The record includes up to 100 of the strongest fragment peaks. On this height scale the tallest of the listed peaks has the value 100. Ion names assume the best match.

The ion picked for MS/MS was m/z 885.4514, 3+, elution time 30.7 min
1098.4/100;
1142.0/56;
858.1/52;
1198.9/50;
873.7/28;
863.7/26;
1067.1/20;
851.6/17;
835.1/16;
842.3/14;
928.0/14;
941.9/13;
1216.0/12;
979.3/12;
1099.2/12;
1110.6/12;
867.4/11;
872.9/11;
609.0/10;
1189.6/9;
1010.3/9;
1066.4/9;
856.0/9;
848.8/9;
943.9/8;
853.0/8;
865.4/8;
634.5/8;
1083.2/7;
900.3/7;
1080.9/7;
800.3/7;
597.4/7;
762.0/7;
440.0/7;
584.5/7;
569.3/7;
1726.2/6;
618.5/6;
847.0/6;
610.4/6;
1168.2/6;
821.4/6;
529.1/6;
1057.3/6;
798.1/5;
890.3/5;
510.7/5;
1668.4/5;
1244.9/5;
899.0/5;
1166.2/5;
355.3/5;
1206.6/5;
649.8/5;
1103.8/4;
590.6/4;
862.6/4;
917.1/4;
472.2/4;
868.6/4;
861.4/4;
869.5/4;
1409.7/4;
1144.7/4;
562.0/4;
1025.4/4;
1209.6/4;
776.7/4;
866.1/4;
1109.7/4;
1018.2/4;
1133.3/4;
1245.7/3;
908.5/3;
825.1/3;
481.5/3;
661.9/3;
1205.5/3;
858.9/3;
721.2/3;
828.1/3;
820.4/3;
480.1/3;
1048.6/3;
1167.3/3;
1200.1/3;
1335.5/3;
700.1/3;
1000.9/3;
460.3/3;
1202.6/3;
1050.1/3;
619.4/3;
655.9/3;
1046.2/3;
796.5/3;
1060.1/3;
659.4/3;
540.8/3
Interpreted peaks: {"1144.7": "y10", "1245.7": "y11 +T", "835.1": "y16^2", "928.0": "y18^2 +VS", "1048.6": "y21^2 +IGA", "800.3": "b9", "1409.7": "b16", "863.7": "b19^2 +TSE"}
Possible peptides:
#1 EGSITAIGAVSPPGGDTSEPVTQNTLR	0.90
Modified residues: none; Formula: C111H184N32O43; Monoisotopic mass: 2653.3195 Da; Mass error: +4.8 ppm; Share of listed intensity explained: 9%; Cleavages seen: 6 of 26; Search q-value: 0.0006; Organism: Trichococcus patagoniensis; Measured neutral mass: 2653.332 Da

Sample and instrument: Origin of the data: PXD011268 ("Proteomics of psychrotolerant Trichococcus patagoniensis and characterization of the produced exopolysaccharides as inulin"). organism=Trichococcus patagoniensis. The sample: strain: DSM 18806T; material: cells; treatment: growth at 30 °C; extract: French press lysate, in-gel tryptic digest; fraction: gel slice a. Enzymatic digestion was performed using trypsin. Which instrument and fragmentation? LTQ Orbitrap and CID. Low-resolution MS/MS; allow 0.5 m/z on fragment masses.